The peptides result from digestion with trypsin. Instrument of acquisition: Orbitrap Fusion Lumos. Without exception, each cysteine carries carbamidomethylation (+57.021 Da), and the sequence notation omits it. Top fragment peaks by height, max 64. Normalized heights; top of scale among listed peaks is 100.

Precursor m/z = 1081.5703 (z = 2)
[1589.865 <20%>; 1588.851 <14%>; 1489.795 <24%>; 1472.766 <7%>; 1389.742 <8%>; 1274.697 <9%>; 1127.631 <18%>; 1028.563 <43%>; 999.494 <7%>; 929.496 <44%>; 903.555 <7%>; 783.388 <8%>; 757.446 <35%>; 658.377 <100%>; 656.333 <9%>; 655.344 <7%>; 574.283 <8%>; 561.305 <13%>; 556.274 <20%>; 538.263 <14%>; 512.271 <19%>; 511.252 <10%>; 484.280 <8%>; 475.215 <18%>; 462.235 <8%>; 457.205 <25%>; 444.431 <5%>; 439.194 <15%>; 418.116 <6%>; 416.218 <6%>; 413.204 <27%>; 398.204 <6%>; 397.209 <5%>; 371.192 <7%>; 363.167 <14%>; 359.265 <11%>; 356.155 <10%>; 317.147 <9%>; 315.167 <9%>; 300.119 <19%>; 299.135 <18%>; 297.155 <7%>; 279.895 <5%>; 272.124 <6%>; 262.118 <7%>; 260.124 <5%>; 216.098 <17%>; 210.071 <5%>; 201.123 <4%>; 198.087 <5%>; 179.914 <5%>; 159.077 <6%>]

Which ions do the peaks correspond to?
359.265 = y3 +LVK, 658.377 = y6 +PSD, 757.446 = y7 +V, 929.496 = y9 +GD, 1028.563 = y10 +V, 1127.631 = y11 +V, 1274.697 = y12 +F, 1489.795 = y14 +TN, 1588.851 = y15 +V, 159.077 = b2 +SA, 260.124 = b3 +T, 475.215 = b5 +NT, 574.283 = b6 +V, 1472.766 = y14-NH3, 356.155 = b4-H2O, 457.205 = b5-H2O, 556.274 = b6-H2O, 655.344 = b7-H2O, 198.087 = internal TN-H2O, 201.123 = internal TV, 216.098 = internal TN, 262.118 = internal NF, 272.124 = internal VGD, 297.155 = internal NTV-H2O, 299.135 = internal TNT-H2O, 300.119 = internal PSD, 315.167 = internal NTV, 317.147 = internal TNT, 363.167 = internal TNF, 371.192 = internal VVGD, 413.204 = internal PSDL, 416.218 = internal TNTV, 462.235 = internal VTNF, 512.271 = internal PSDLV, 1589.865 = y15 isotope

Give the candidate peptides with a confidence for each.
{"SATNTVVTNFVVGDVPSDLVK": 0.99}